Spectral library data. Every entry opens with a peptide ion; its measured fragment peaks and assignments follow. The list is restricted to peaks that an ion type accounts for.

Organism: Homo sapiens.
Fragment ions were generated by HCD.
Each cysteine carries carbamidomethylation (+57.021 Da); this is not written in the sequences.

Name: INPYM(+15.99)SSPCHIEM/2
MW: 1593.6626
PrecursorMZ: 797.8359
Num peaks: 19
110.071 223 immonium H
211.106 130 b2-NH3
228.134 425 b2
233.128 398 PY-CO internal
243.133 55 IE internal
261.089 145 y2-H2O
261.122 228 PY internal
408.158 274 PYM(+15.99) internal
495.190 50 PYM(+15.99)S internal
529.241 165 y4
635.740 50 y10++
675.267 120 y11-H2O++
684.273 999 y11++
786.324 374 y6
873.352 117 y7
960.387 288 y8
1107.424 251 y9
1303.547 168 y11-CH4SO
1367.544 244 y11
Match probability: 0.99

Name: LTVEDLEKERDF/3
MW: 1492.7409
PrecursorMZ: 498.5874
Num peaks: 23
120.081 632 immonium F
173.128 824 TV-CO internal
183.113 158 TV-H2O internal
187.144 672 a2
197.128 132 b2-H2O
201.123 642 TV internal
215.139 336 b2
229.118 327 VE internal
344.145 237 VED internal
437.213 118 y3
468.745 183 y7++
526.256 425 y8++
566.256 281 y4
581.773 289 y9-H2O++
590.777 759 y9++
640.311 999 y10++
690.835 987 y11++
694.351 516 y5
823.392 491 y6
936.471 304 y7
1051.505 457 y8
1162.531 133 y9-H2O
1180.549 606 y9
Match probability: 0.99